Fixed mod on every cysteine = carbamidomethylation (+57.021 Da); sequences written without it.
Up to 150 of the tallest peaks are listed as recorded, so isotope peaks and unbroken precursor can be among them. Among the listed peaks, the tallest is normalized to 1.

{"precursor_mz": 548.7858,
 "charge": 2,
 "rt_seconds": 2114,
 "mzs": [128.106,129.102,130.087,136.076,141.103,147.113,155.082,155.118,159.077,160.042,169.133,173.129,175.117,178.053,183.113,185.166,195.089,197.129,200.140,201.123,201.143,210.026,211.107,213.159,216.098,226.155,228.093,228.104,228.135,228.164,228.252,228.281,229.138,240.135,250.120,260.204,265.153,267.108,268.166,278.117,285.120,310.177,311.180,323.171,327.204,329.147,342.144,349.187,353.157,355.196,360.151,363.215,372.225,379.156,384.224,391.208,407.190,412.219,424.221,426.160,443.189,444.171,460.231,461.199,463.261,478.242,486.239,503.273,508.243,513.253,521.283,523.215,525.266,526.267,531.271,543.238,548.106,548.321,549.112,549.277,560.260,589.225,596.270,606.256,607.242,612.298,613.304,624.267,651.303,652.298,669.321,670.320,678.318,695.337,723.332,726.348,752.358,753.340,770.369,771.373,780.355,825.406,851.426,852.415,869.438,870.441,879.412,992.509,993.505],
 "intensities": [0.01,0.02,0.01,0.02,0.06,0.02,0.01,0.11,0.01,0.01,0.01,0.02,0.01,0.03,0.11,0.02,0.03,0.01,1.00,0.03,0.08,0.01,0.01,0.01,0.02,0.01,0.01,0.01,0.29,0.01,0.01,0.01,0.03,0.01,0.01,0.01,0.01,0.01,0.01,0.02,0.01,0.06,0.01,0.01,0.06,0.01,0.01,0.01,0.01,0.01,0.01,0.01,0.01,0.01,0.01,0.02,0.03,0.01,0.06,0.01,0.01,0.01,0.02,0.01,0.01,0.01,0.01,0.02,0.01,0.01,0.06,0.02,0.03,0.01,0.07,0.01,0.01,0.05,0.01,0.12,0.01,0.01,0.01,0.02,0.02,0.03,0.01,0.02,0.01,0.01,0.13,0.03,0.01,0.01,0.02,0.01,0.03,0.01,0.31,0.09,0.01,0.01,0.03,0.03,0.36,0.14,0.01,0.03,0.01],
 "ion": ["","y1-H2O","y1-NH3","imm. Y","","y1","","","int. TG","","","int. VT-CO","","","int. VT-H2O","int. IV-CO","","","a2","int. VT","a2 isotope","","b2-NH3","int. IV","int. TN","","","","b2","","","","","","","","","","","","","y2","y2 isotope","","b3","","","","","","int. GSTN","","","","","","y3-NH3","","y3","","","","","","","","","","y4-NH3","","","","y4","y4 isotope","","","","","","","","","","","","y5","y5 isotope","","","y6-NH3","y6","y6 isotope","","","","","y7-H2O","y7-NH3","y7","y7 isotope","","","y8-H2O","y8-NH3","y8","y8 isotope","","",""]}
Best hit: NIVTGSTNYK, 0.99
Modified residues: none; Chemical formula: C47H77N13O17; Precursor mass error: +0.9 ppm; Matched intensity: 71%; Bonds covered: 8 of 9; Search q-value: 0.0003; Order not fixed by the main ion series: N1-I2

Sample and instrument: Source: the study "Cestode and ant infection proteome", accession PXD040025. Taxon: Temnothorax nylanderi. Digestion enzyme: trypsin. Fragmentation was carried out by HCD, with Q Exactive HF as the instrument.